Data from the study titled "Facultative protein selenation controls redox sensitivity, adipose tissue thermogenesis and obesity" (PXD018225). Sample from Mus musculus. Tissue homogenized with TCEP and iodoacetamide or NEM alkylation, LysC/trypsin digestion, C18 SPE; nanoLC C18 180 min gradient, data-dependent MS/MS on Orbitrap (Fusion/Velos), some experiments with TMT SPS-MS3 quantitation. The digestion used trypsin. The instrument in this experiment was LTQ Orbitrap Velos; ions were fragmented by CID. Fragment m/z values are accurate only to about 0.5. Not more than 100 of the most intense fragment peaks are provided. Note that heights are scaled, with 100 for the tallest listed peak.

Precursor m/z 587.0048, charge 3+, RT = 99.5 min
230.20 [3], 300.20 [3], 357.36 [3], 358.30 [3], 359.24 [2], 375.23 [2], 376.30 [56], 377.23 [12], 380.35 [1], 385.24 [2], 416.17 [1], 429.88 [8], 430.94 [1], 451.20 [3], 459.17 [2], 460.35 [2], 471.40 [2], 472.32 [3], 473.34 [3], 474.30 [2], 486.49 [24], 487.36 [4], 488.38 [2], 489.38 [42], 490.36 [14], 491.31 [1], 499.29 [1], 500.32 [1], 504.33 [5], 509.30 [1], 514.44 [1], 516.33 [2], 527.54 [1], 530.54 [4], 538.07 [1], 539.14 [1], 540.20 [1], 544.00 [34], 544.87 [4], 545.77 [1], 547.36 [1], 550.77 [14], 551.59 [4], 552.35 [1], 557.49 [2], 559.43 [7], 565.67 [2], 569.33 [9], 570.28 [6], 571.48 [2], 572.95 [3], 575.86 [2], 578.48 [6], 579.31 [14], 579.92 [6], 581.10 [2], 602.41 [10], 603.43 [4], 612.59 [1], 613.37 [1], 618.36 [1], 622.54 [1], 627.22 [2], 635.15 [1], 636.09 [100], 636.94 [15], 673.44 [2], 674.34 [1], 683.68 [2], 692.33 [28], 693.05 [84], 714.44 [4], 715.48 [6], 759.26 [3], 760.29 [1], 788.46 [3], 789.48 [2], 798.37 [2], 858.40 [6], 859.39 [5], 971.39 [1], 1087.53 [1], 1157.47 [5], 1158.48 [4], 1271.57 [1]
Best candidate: [TMT6plex]-C[Nethylmaleimide]GPM[Oxidation]VLDALIK[TMT6plex] (0.99)
Molecular formula: C73[13C]8H137N15[15N]2O21S2 | Theoretical neutral mass: 1757.9825 Da | Matched intensity: 59% | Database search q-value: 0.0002 | From protein: Succinate dehydrogenase [ubiquinone] iron-sulfur subunit, mitochondrial (Sdhb, Q9CQA3) | Species: Mus musculus
Peak identities: 376.30 (y1), 377.23 (y1 isotope), 429.88 (b5^2), 451.20 (y6^2), 471.40 (y2-18), 472.32 (y2-17), 486.49 (b6^2), 489.38 (y2), 490.36 (y2 isotope), 544.00 (b7^2), 579.31 (b8^2), 602.41 (y3), 603.43 (y3 isotope), 636.09 (b9^2), 692.33 (b10^2), 759.26 (b4), 760.29 (b4 isotope), 788.46 (y5), 858.40 (b5), 1157.47 (b8), 1158.48 (b8 isotope)